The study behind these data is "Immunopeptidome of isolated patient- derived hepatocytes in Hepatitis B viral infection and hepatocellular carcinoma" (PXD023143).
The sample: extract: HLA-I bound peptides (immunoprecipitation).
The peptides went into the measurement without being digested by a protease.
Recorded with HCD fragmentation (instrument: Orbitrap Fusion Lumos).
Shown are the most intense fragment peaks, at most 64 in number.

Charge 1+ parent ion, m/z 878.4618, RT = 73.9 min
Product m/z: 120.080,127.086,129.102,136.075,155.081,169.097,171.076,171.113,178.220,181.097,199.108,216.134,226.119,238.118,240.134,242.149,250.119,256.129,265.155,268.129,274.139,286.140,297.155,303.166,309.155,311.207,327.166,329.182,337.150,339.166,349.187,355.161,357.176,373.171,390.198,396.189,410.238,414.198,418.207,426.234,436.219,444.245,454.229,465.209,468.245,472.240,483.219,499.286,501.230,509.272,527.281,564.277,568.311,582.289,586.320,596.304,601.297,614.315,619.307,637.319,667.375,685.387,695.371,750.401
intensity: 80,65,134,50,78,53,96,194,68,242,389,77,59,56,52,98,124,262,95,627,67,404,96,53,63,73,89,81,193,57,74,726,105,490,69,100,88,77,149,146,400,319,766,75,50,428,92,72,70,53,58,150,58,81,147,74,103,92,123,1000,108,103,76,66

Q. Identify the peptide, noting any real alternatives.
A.
1. AGIPTSSVF	secure

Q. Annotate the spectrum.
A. 120.08 -> Imm-F; 242.15 -> b3; 265.16 -> y2; 499.29 -> a6; 509.27 -> b6-H2O; 527.28 -> b6; 586.32 -> a7; 596.30 -> b7-H2O; 614.32 -> b7; 619.31 -> y6-H2O; 637.32 -> y6; 695.37 -> b8-H2O; 750.40 -> y7

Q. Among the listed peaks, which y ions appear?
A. y2, y6 and y7.

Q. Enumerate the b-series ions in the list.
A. b3, b6 and b7.

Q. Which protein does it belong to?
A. Actin-histidine N-methyltransferase (SETD3, Q86TU7), residues 360 to 368.

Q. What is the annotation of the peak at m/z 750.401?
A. m/z: 750.401 | Ion: y7 | Description: the last 7 residues (IPTSSVF), charge 1+